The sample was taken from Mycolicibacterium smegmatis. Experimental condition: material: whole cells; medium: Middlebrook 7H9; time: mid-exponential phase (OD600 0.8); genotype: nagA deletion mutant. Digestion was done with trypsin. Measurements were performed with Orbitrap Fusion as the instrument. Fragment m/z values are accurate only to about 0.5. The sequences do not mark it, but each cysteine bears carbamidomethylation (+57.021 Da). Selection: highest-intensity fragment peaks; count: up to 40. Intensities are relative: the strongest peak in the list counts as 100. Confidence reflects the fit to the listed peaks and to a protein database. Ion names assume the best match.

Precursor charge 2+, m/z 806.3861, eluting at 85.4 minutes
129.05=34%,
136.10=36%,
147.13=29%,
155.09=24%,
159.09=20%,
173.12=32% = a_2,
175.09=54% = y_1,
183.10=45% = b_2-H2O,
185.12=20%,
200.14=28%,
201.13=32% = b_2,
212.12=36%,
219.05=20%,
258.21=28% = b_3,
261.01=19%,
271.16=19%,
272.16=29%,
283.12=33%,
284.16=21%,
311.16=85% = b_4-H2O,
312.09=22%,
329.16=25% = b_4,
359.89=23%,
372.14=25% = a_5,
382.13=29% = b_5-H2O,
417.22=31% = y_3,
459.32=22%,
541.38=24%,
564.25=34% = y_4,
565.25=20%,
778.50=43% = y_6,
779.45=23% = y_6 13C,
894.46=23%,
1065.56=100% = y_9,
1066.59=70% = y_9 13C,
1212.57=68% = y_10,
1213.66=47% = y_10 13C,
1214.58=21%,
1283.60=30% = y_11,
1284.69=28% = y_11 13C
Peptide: EAGAAFGDDTLFLER, 99%
Modifications: none; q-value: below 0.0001; Residues whose order the peaks leave open: E1-A2, G7-D9, T10-L11, L13-E14